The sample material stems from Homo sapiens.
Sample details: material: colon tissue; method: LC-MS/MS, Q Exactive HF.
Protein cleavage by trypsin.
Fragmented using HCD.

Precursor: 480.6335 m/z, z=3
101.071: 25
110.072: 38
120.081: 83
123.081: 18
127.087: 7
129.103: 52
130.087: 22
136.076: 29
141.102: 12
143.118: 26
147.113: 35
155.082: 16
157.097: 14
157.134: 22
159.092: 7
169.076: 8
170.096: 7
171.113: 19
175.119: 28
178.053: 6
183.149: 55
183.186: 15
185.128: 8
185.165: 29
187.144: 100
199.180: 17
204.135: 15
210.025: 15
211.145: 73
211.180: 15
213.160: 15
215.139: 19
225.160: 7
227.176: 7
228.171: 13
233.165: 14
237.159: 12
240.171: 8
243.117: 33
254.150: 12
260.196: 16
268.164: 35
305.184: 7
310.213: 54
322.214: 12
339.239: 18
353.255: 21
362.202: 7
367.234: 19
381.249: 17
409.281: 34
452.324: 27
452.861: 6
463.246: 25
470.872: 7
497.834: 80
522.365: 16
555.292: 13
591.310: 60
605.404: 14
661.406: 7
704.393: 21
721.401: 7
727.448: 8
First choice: TLPLVVILGATGTGK (confidence 0.99)
Modified residues: none; Monoisotopic mass: 1438.8759 Da; Intensity explained: 33%; Protein: tRNA dimethylallyltransferase (TRIT1, Q9H3H1); Location: 22-36; Protein's organism: Homo sapiens; Stretches of unproven order: T1-L2, P3-I7, G9-A10
Fragment matches: y1-H2O at 129.10, y1-NH3 at 130.09, y1 at 147.11, a2 at 187.14, y2 at 204.14, b2 at 215.14, y3 at 305.18, int. PLV at 310.21, y4 at 362.20, int. PLVV at 409.28, y5 at 463.25, int. PLVVI at 522.37, y7 at 591.31, b6-H2O at 605.40, y14-NH3++ at 661.41, y8 at 704.39